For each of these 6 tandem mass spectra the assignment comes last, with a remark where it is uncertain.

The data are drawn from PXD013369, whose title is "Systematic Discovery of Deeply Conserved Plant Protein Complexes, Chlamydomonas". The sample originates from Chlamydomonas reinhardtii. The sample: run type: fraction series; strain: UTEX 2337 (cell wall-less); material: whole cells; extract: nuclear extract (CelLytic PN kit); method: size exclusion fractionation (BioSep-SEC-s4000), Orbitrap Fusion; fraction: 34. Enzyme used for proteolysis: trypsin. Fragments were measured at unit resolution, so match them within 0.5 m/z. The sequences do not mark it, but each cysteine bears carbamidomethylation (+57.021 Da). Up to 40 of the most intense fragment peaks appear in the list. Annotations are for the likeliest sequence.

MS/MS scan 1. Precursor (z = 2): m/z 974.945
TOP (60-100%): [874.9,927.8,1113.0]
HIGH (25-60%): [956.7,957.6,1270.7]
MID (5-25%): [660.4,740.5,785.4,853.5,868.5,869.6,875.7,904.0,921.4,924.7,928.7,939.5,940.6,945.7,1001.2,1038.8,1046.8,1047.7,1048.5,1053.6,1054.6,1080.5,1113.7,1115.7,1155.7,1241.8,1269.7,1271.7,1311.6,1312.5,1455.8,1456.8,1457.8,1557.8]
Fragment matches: y6 at 740.5, y8 at 868.5, y9 at 939.5, y10 at 1054.6, y11 at 1155.7, y12 at 1270.7, y13 at 1456.8, y14 at 1557.8, b9 at 1080.5, b5-H2O at 660.4, y12 iso1 at 1271.7, y13 iso1 at 1457.8
Sequence: DQFTWDTN[Deamidated]AGAFEAFVK picked at isotope +1
Assignment confidence: 70%
Alternative assignments: DQFTWDTNAGAFEAFVK picked at isotope +2 15%
A deamidated peptide is hard to tell from a heavier isotope of the unmodified one.
Protein's organism: Chlamydomonas reinhardtii

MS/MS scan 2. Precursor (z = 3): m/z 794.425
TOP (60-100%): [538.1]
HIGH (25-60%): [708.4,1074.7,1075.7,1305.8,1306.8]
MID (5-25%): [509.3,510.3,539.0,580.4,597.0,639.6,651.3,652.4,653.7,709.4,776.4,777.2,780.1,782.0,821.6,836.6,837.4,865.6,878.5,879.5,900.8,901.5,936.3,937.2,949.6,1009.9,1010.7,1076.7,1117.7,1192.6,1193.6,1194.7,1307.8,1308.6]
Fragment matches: y4 at 509.3, y5 at 580.4, y6 at 651.3, y7 at 708.4, y8 at 821.6, y9 at 878.5, y11 at 1074.7, y11²⁺ at 538.1, b10 at 949.6, b13 at 1192.6, b13²⁺ at 597.0, b14 at 1305.8, b14²⁺ at 653.7, b17²⁺ at 780.1, b20²⁺ at 900.8, b21²⁺ at 936.3, b22²⁺ at 1009.9, b18²⁺ or b9 at 836.6, y4 iso1 at 510.3, y7 iso1 at 709.4, y9 iso1 at 879.5, y11 iso1 at 1075.7, b13 iso1 at 1193.6, b14 iso1 at 1306.8
Sequence: AGVLGGYAFIGEGIPVGLGAAFQSK picked at isotope +2
Assignment confidence: 90%
Calculated mass: 2378.2634 Da | Cleavages seen: 10 of 24 | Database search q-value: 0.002 | Protein's organism: Chlamydomonas reinhardtii

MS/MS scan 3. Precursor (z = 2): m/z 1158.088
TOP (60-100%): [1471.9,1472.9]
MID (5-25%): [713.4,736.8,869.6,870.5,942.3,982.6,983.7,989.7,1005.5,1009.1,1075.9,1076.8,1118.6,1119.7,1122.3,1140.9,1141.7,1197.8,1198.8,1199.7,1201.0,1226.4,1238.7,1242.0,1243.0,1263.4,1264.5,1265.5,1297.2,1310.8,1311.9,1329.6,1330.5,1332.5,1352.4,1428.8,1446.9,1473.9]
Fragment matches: y6 at 713.4, y8 at 869.6, y9 at 982.6, y11 at 1197.8, y12 at 1310.8, b9 at 1005.5, b10 at 1118.6, b13 at 1446.9, b13-H2O at 1428.8
Sequence: AEFNDLTDVLSQLGVQNQVPK
Assignment confidence: 90%
Calculated mass: 2314.1805 Da | Cleavages seen: 5 of 20 | Protein's organism: Chlamydomonas reinhardtii

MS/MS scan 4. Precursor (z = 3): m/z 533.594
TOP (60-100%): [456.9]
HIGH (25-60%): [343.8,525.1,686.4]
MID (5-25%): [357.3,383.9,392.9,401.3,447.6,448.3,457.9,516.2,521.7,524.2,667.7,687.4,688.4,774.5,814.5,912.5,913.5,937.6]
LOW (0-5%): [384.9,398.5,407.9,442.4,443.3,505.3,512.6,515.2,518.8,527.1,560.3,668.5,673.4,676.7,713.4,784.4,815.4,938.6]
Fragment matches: y6 at 686.4, y6²⁺ at 343.8, y7 at 814.5, y7²⁺ at 407.9, b4 at 515.2, b6 at 713.4, b6²⁺ at 357.3, b7 at 784.4, b7²⁺ at 392.9, b8 at 912.5, b8²⁺ at 456.9, b9²⁺ at 505.3, b7-H2O²⁺ at 383.9, y6 iso1 at 687.4, y7 iso1 at 815.4, b8 iso1 at 913.5
Sequence: RPTCPTAQPDDLAR picked at isotope +1
Assignment confidence: 90%
Calculated mass: 1596.7678 Da | Cleavages seen: 5 of 13 | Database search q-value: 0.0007 | Protein's organism: Chlamydomonas reinhardtii

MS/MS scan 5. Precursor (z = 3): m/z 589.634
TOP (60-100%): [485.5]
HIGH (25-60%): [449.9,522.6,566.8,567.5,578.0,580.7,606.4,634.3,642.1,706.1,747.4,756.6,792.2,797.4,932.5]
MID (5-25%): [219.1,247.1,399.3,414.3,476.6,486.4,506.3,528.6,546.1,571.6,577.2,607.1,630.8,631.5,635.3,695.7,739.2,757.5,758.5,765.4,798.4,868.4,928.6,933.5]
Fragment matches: y4 at 506.3, y5 at 577.2, y6 at 634.3, y7 at 797.4, y7²⁺ at 399.3, y8 at 868.4, b8²⁺ at 449.9, b9²⁺ at 485.5, b10²⁺ at 566.8, b12²⁺ at 630.8, b13²⁺ at 695.7, b14²⁺ at 739.2, y6 iso1 at 635.3, y7 iso1 at 798.4
Sequence: QLHHAVVLAYGAESDR picked at isotope +1
Assignment confidence: 90%
Calculated mass: 1764.8907 Da | Cleavages seen: 7 of 15 | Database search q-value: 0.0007 | Protein's organism: Chlamydomonas reinhardtii

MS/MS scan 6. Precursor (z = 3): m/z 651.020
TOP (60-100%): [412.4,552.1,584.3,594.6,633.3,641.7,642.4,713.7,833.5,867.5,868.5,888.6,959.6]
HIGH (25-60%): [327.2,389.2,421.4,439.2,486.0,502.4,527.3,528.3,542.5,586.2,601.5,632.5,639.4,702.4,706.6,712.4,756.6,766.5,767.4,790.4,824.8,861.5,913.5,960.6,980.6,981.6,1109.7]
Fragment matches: y3 at 439.2, y4 at 552.1, y6 at 766.5, y7 at 867.5, y8 at 980.6, y9 at 1109.7, b3 at 327.2, b5 at 527.3, b6 at 584.3, b8²⁺ at 421.4, b9²⁺ at 486.0, b10²⁺ at 542.5, b14²⁺ at 756.6, b7 or y12²⁺ at 712.4, y7 iso1 at 868.5, y8 iso1 at 981.6
Sequence: RVASLGKEELTDVIYEK picked at isotope +1
Assignment confidence: 99%
Calculated mass: 1949.0470 Da | Cleavages seen: 9 of 16 | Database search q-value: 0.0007 | Protein's organism: Chlamydomonas reinhardtii